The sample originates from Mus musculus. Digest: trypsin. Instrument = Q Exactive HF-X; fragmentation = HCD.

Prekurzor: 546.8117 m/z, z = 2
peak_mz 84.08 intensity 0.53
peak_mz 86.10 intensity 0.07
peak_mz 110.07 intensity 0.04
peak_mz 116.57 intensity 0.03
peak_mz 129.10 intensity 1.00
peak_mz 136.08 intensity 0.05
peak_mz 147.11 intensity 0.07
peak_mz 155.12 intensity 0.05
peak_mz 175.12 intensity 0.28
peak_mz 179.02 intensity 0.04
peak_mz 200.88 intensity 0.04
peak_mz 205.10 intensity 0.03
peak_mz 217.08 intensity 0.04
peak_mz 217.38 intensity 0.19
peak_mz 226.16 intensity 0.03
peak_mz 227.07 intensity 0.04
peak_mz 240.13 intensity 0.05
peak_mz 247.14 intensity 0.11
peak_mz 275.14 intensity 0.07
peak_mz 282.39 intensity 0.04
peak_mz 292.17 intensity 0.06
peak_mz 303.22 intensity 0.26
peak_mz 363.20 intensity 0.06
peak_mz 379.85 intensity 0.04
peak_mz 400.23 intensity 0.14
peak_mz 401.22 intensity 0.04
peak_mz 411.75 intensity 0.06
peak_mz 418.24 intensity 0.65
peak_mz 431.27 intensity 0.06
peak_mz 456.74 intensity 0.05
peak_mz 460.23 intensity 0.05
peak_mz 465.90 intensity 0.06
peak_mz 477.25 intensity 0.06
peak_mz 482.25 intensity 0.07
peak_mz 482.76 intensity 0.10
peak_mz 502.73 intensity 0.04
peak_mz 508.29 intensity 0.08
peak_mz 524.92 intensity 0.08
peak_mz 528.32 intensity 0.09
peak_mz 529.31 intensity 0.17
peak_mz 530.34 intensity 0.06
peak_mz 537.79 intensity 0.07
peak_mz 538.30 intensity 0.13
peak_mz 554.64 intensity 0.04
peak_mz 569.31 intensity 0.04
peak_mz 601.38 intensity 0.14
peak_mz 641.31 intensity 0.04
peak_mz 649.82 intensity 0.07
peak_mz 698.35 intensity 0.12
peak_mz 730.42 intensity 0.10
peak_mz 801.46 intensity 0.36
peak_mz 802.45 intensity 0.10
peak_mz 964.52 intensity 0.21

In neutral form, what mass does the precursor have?
From (m/z − 1.00728) × 2 we get 1091.609 Da.

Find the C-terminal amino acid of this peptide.
Residue: lysine (K).

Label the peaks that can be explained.
m/z 84.08: imm. K-NH3
m/z 129.10: y1-H2O
m/z 136.08: imm. Y
m/z 147.11: y1
m/z 275.14: b2-NH3
m/z 292.17: b2
m/z 363.20: b3
m/z 431.27: y4
m/z 482.76: y9 2+
m/z 530.34: y5
m/z 538.30: precursor-NH3 2+
m/z 601.38: y6
m/z 730.42: y7
m/z 801.46: y8
m/z 964.52: y9

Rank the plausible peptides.
KYAEAVGRAK
Posterior probability: 99%